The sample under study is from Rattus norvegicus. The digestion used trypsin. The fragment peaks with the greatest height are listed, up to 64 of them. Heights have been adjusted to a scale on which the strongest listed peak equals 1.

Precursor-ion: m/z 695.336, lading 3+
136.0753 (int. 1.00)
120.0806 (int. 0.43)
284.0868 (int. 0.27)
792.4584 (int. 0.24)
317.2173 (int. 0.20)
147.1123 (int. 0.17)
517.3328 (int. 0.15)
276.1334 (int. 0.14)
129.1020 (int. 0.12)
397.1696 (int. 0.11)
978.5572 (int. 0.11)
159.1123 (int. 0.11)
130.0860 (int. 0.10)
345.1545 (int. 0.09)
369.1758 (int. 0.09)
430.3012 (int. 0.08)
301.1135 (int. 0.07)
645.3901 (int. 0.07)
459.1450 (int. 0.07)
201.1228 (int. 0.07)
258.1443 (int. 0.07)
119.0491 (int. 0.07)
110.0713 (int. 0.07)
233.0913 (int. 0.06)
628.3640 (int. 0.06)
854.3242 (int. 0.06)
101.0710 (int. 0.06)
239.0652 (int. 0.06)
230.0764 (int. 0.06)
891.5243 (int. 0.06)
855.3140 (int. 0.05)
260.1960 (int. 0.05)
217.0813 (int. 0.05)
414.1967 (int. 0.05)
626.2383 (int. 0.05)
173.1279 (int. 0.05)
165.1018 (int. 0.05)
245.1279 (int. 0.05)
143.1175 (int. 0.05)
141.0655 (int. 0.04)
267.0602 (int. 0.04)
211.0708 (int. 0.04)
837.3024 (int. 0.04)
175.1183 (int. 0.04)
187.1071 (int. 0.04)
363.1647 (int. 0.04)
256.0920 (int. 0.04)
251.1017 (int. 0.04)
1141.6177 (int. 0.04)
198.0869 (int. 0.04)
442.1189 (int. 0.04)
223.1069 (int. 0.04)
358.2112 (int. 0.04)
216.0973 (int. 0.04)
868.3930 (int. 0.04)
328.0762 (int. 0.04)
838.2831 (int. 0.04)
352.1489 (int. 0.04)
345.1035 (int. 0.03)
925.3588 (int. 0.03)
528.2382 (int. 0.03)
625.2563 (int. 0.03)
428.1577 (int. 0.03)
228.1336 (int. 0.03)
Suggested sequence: (cam)-QDLNDNDAYSVFQSIGLK (toss-up); alternatively QD(cam)LNDNDAYSVFQSIGLK (long shot)
Localization is not certain.
Interpreted peaks (best match): {"imm Y": 136.0753, "imm F": 120.0806, "b2-NH3": 284.0868, "y7": 792.4584, "y3": 317.2173, "y1": 147.1123, "y5": 517.3328, "internal-FQ": 276.1334, "y1-H2O": 129.1020, "b3-NH3": 397.1696, "y9": 978.5572, "y3++": 159.1123, "y1-NH3": 130.0860, "internal-FQS-H2O": 345.1545, "y4": 430.3012, "b2": 301.1135, "y6": 645.3901, "internal-NDND": 459.1450, "internal-SI": 201.1228, "internal-SIG": 258.1443, "internal-YS-H2O": 233.0913, "y6-NH3": 628.3640, "b7-H2O": 854.3242, "imm Q": 101.0710, "internal-ND": 230.0764, "y8": 891.5243, "b7-NH3": 855.3140, "y2": 260.1960, "b3": 414.1967, "b5-NH3": 626.2383, "internal-SI-CO": 173.1279, "internal-SV": 187.1071, "internal-FQS": 363.1647, "internal-YS": 251.1017, "y10": 1141.6177, "internal-QS-H2O": 198.0869, "internal-YS-CO": 223.1069, "internal-QS": 216.0973, "internal-DND": 345.1035, "b8-H2O": 925.3588, "b4": 528.2382, "b5-H2O": 625.2563, "internal-LN": 228.1336}